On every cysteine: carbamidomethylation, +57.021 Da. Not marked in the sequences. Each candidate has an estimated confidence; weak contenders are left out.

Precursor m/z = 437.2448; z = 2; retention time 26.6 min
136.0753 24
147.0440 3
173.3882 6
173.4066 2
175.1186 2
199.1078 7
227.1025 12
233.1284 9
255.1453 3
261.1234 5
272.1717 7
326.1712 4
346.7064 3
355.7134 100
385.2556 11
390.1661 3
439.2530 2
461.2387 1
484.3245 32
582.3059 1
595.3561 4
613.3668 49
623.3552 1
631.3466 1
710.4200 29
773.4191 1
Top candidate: YPEVLPR (confidence 0.99)
From protein: Miniconductance mechanosensitive channel MscM (mscM, A0A0D8FUT0)
Residues: 333-339
Species: Ferrimicrobium acidiphilum
Observed mass: 872.475 Da
Identified fragments:
m/z 136.0753: imm(Y)
m/z 175.1186: y1
m/z 199.1078: internal PE-CO
m/z 227.1025: internal PE
m/z 233.1284: a2
m/z 255.1453: y2-NH3
m/z 261.1234: b2
m/z 272.1717: y2
m/z 326.1712: internal PEV
m/z 346.7064: y6-H2O^2+
m/z 355.7134: y6^2+
m/z 385.2556: y3
m/z 390.1661: b3
m/z 439.2530: internal PEVL
m/z 484.3245: y4
m/z 595.3561: y5-H2O
m/z 613.3668: y5
m/z 710.4200: y6

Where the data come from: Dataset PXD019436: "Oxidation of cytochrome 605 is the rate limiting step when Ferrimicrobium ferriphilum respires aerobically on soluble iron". Sample from Ferrimicrobium acidiphilum DSM 19497. Sample details: run type: fraction series; strain: DSM 19497; material: cells; fraction: basic reverse phase fraction 07. Proteins were subjected to digestion with trypsin. Fragment spectra were generated by HCD and measured on Orbitrap Fusion.